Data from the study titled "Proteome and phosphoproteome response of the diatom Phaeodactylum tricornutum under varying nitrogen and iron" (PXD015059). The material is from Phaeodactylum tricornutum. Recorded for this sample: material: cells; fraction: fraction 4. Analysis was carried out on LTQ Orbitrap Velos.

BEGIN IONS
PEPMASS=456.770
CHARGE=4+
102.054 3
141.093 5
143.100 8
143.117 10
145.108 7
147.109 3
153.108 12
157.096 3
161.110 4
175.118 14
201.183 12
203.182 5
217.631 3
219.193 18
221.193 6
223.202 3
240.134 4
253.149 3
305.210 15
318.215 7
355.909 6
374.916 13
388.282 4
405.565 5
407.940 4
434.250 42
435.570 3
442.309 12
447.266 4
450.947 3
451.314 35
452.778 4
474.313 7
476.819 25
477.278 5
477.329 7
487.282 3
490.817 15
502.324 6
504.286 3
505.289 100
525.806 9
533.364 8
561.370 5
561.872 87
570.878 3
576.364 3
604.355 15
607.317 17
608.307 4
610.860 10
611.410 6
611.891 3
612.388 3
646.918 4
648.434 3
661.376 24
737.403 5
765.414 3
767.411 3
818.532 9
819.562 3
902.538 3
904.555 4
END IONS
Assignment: [iTRAQ8plex]-EAVGLS[Phospho]K[iTRAQ8plex]K[iTRAQ8plex] (99%)
Modifications: an iTRAQ 8-plex tag on the N-terminus, phosphorylation on S6, an iTRAQ 8-plex tag on K7 and an iTRAQ 8-plex tag on K8
Molecular formula: C57[13C]21H139N19[15N]3O24P
Explained intensity: 60%
Backbone bonds with an ion: 7 of 7
Order not shown by the fragments: none
Peak assignments: imm. E at 102.054, internal VG at 157.096, cleaved tag at 305.210, b1 at 434.250, y2++ at 442.309, y1 at 451.314, y3-H3PO4++ at 476.819, y3-H3PO4++ 13C at 477.329, b2-H2O at 487.282, b2 at 505.289, y3++ at 525.806, y4-H3PO4++ at 533.364, y5-H3PO4++ at 561.872, a3 at 576.364, b3 at 604.355, y5++ at 610.860, y6-H3PO4++ at 611.410, y7-H3PO4++ at 646.918, b4 at 661.376